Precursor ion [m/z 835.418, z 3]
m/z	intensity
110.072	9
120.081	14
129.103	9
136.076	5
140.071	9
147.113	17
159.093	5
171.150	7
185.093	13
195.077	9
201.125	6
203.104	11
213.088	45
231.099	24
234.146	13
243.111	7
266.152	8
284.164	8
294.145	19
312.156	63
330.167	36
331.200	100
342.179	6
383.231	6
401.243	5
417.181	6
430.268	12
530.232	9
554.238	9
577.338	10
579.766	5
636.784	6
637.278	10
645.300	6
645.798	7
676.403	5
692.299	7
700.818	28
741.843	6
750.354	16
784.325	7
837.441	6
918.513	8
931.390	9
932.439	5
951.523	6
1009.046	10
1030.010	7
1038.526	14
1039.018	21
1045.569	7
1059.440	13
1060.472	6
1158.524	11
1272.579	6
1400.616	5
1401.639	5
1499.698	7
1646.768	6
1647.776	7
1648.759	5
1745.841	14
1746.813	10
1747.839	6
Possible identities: {"ETVVPGFDHTEFQVNQVFVPSK": "90%"}
Intensity explained: 58% | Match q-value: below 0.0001 | Order not fixed by the main ion series: E1-T2, P5-V14, N15-Q16
Annotated peaks:
| m/z | ion |
|---|---|
| 147.113 | y1 |
| 234.146 | y2 |
| 331.200 | y3 |
| 430.268 | y4 |
| 577.338 | y5 |
| 676.403 | y6 |
| 918.513 | y8 |
| 1038.526 | y18²⁺ |
| 231.099 | b2 |
| 330.167 | b3 |
| 129.103 | y1-H2O |
| 1030.010 | y18-NH3²⁺ |
| 213.088 | b2-H2O |
| 312.156 | b3-H2O |
| 203.104 | a2 |
| 185.093 | internal-PS |
| 201.125 | internal-TV |
| 243.111 | internal-NQ |
| 266.152 | internal-VPS-H2O |
| 284.164 | internal-VPS |
| 342.179 | internal-QVN |
| 417.181 | internal-PGFD |
| 554.238 | internal-PGFDH |
| 110.072 | H immonium |
| 120.081 | F immonium |

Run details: Proteolysis was carried out with trypsin. The technique used to fragment the peptides was HCD.